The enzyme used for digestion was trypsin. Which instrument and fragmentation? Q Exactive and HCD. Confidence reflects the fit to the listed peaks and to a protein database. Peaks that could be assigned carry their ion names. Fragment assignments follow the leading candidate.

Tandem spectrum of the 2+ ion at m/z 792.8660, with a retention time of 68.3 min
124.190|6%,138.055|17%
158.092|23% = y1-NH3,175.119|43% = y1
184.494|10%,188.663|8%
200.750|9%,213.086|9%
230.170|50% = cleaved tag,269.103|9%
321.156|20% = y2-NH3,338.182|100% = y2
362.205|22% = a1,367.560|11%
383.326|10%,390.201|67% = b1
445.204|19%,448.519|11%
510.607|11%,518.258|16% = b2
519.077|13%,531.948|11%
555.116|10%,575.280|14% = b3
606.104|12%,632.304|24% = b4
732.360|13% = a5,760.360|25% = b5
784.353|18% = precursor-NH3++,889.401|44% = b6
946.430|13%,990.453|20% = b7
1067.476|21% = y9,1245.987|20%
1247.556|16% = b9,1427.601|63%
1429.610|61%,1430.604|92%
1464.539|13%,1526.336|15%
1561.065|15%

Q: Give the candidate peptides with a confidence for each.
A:
1. [+229.1629]-C[+57.0215]QGGQETQEYR - 99%

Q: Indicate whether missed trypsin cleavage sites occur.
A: There are none.

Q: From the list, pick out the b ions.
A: b1, b2, b3, b4, b5, b6, b7 and b9.

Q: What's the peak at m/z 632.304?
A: The ion at m/z 632.304 is b4, corresponding to the first 4 residues (CQGG), charge 1+.

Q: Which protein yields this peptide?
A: Leukocyte immunoglobulin-like receptor subfamily B member 1 (LILRB1, Q8NHL6), residues 49 to 59.